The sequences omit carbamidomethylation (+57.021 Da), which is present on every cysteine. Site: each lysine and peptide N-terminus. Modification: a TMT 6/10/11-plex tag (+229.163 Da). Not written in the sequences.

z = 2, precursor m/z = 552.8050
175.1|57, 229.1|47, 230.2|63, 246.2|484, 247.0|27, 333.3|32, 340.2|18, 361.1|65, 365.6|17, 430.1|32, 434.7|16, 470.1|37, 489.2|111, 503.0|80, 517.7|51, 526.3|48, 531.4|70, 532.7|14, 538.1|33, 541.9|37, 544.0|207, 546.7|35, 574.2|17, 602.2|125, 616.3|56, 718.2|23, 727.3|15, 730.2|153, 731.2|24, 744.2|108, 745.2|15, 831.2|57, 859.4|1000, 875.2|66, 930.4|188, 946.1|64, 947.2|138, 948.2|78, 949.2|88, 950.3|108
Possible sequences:
#1 MQLQEAR | 99%
Elemental formula: C43[13C]4H82N13[15N]O14S
Error: -0.5 ppm
Explained intensity: 69%
Bond coverage: 6 of 6
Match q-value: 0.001
Protein match: Protein unc-13 homolog A (Unc13a, Q4KUS2)
Taxon: Mus musculus
Observed mass: 1103.595 Da
Order taken from the database: none
What each peak is: y1 = 175.1, y2 = 246.2, y5 = 616.3, y6 = 744.2, b1 = 361.1, b2 = 489.2, b3 = 602.2, b4 = 730.2, b5 = 859.4, b6 = 930.4, y2-17 = 229.1, y6-17 = 727.3, a1 = 333.3, precursor-18^2 = 544.0, b4+i = 731.2, y6+i = 745.2

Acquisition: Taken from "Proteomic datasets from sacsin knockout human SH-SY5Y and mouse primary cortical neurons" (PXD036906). The biological source of the sample is Mus musculus. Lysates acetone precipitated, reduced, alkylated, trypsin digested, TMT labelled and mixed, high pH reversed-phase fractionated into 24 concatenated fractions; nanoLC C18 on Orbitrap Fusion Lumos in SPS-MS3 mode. Enzyme used for proteolysis: trypsin. Method used for fragmentation: CID. Fragment tolerance: 0.5 m/z.